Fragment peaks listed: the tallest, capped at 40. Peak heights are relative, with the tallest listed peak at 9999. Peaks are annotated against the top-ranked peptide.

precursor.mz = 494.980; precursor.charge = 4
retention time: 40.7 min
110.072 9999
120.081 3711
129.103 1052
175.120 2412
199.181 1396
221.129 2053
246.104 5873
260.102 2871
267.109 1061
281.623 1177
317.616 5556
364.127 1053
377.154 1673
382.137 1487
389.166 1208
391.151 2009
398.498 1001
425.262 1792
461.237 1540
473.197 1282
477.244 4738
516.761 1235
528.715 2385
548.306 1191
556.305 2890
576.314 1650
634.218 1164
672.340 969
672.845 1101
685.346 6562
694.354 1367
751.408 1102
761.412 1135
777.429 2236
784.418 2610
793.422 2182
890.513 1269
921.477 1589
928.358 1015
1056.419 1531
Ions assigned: 110.07 = immonium H, 120.08 = immonium F, 175.12 = y1+, 260.10 = b4++, 267.11 = b2+, 317.62 = b5++, 364.13 = b3-H2O+, 382.14 = b3+, 391.15 = b6++, 398.50 = b9+++, 425.26 = y3+, 461.24 = y7++, 516.76 = y8-NH3++, 528.72 = b8++, 556.31 = y4+, 634.22 = b5+, 672.34 = y10++, 672.85 = y10++ iso1, 685.35 = y5+, 784.42 = y6+, 921.48 = y7+, 928.36 = b7+, 1056.42 = b8+
Best hit: HEDHDFFQHVEMHLR
Estimated probability: 99%
Modified residues: none
Calculated mass: 1975.8748 Da
Protein's organism: Homo sapiens
Stretches of unproven order: H1-E2, H13-L14

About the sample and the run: Source organism: Homo sapiens. MS2 fragmentation method: HCD.